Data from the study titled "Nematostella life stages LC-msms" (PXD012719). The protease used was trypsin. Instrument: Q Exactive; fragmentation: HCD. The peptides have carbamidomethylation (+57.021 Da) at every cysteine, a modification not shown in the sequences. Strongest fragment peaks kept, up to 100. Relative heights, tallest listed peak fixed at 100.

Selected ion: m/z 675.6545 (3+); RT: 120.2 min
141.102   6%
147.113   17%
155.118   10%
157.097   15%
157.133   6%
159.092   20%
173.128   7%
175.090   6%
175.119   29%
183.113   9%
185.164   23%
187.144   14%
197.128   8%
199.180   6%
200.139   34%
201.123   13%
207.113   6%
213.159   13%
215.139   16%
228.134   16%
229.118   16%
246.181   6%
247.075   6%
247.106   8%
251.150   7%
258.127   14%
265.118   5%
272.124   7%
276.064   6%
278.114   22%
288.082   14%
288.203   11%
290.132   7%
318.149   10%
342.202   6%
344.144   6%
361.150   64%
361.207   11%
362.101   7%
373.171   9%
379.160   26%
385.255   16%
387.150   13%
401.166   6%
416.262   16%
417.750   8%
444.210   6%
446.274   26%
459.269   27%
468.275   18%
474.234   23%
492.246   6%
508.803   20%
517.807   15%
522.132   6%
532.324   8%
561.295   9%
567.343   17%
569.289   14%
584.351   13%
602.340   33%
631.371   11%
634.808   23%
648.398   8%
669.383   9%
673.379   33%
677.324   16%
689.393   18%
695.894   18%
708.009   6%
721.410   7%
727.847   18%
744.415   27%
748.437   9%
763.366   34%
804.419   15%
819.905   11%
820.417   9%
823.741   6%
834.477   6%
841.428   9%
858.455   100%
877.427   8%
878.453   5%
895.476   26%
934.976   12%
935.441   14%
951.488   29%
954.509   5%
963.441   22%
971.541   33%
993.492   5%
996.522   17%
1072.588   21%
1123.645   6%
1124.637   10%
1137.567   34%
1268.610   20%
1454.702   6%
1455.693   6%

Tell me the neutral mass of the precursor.
With 1.00728 as the proton mass, (m/z − 1.00728) × 3 = 2023.942 Da.

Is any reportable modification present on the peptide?
No, none.

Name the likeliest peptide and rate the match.
VGDDIAWMWFDKDGTLR
Certainty: 0.99

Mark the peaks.
763.366 [y12++], 1137.567 [y9+], 175.119 [y1+], 951.488 [y8+], 446.274 [y4+], 634.808 [y10++], 963.441 [y16++], 159.092 [Imm-W], 1268.610 [y10+], 727.847 [y11++], 689.393 [y6+], 804.419 [y7+], 157.097 [b2+], 288.082 [internal GDD], 569.289 [y9++], 387.150 [b4+], 288.203 [y2+], 819.905 [y13++], 561.295 [y5+], 877.427 [y14++], 272.124 [b3+], 401.166 [internal GDDI], 344.144 [internal DDI]

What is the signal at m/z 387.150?
m/z 387.150 represents b4+, namely the first 4 residues (VGDD), charge 1+.

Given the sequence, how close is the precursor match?
The m/z should be 675.6560 in theory, so the error is -2.2 ppm.

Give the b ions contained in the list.
b2, b3 and b4.